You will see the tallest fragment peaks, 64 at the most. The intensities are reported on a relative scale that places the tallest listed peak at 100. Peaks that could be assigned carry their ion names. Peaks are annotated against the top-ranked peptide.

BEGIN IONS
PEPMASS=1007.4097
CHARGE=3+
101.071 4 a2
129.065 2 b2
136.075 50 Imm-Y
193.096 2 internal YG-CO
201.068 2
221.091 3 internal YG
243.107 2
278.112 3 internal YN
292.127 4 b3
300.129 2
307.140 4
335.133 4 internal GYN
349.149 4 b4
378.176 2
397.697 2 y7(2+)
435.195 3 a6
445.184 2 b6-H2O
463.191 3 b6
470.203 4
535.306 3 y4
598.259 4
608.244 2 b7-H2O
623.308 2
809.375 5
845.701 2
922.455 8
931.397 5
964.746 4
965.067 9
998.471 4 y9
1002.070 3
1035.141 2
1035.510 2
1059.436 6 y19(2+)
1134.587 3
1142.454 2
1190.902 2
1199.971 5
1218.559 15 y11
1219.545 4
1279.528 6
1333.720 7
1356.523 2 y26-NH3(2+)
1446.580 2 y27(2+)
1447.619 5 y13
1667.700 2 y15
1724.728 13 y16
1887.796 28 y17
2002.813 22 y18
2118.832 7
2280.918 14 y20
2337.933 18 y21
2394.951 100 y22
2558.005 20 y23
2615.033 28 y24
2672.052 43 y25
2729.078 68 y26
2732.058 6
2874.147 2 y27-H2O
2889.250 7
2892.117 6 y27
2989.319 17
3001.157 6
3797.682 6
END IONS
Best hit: GAYGGGYGGYDDYGGYNDGYGFGSDRFGR
P(correct): 99%
Calculated mass: 3019.2070 Da
Backbone bonds with an ion: 18 of 28
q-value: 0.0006
Precursor neutral mass: 3019.207 Da

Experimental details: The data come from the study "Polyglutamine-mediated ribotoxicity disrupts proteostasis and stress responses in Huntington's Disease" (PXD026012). The study's record names Homo sapiens and Mus musculus. Experimental condition: method: HCD, Orbitrap MS/MS peak list (MaxQuant). Protease: trypsin. Charge deconvolution was applied to those fragments whose charge was readable.